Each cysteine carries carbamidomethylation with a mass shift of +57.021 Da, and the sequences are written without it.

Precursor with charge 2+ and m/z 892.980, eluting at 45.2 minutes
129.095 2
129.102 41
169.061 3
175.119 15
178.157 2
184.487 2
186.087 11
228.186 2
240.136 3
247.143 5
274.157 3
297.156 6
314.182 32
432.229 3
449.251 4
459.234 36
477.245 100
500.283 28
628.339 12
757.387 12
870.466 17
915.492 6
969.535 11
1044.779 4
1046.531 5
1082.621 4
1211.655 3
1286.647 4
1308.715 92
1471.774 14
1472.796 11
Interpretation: GQKYPELVLEQPLDR
Reliability: confident
Alternatives: nothing close
Elemental formula: C80H129N21O25
Theoretical neutral mass: 1783.9468 Da
Cleavages seen: 11 of 14
Protein: Protocadherin gamma-A5 (PCDHGA5, Q9Y5G8)
Position in protein: 188-202
Residues whose order the peaks leave open: G1-Q2, P12-D14
Matched peaks:
- 169.06: b2-NH3
- 175.12: y1
- 186.09: b2
- 297.16: b3-NH3
- 314.18: b3
- 449.25: a4
- 459.23: b4-H2O
- 477.25: b4
- 500.28: y4
- 628.34: y5
- 757.39: y6
- 870.47: y7
- 915.49: b8
- 969.54: y8
- 1082.62: y9
- 1211.66: y10
- 1308.72: y11
- 1471.77: y12

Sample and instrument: The sample comes from Homo sapiens. Dissociation method: HCD.